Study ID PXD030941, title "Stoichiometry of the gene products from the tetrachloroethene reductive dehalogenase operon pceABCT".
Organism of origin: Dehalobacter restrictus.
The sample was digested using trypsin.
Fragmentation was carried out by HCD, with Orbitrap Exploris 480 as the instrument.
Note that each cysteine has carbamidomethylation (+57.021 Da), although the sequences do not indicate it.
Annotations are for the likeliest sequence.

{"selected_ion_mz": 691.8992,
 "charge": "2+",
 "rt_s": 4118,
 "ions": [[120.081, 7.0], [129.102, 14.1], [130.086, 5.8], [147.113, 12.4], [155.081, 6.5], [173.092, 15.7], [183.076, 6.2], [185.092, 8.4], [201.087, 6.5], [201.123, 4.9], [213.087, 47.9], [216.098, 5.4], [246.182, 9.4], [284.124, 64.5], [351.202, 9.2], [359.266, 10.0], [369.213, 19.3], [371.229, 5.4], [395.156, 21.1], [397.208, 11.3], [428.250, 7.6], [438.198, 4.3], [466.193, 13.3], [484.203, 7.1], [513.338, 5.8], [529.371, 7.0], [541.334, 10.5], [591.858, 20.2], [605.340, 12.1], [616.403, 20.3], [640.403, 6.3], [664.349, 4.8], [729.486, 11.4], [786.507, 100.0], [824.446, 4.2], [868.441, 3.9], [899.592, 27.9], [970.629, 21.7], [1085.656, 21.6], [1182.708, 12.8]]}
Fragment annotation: {"129.102": "y1-18", "130.086": "y1-17", "147.113": "y1", "173.092": "a2", "183.076": "b2-18", "185.092": "PD-28 internal", "201.087": "b2", "201.123": "LS internal", "213.087": "PD internal", "246.182": "y2", "284.124": "APD internal", "359.266": "y3", "371.229": "IGLS internal", "395.156": "b4-18", "397.208": "PDAI internal", "466.193": "b5-18", "484.203": "b5", "529.371": "y5", "591.858": "y12^2+", "616.403": "y6", "729.486": "y7", "786.507": "y8", "899.592": "y9", "970.629": "y10", "1085.656": "y11", "1182.708": "y12"}
What it could be: {"EAPDAIGLSGLLVK": 0.99}
Monoisotopic mass: 1381.7817 Da
Matched intensity: 83%
Bonds covered: 11 of 13
Protein match: Methionine synthase (metH, A0A857DLU9)
Species: Dehalobacter restrictus
Precursor neutral mass: 1381.784 Da